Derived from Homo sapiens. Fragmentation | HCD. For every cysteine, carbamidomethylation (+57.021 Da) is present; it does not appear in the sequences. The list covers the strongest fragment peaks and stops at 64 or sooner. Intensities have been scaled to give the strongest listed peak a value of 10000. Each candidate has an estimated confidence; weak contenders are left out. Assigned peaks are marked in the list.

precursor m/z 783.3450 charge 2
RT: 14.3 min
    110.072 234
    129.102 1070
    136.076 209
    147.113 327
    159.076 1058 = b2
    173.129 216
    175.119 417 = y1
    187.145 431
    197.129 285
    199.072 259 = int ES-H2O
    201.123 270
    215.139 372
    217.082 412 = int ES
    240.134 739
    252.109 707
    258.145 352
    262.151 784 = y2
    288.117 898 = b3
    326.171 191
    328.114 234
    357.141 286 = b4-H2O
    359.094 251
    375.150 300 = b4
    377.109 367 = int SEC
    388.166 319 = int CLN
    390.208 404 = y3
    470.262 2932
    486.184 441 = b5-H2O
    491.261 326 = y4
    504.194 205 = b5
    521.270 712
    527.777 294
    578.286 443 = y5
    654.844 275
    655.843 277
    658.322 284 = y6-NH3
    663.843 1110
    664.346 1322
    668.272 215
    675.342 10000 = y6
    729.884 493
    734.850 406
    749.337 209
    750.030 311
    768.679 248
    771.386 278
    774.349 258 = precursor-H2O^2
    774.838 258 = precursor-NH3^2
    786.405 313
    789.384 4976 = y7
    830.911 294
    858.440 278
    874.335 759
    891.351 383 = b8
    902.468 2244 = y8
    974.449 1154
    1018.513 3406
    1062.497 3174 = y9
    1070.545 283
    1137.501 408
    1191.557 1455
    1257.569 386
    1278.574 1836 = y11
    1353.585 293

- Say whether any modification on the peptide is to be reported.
  No.

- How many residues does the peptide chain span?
  Number of residues: 14.

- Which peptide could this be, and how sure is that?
  TGESECLNPSTQSR
ID confidence: secure, 99%
Could also be: none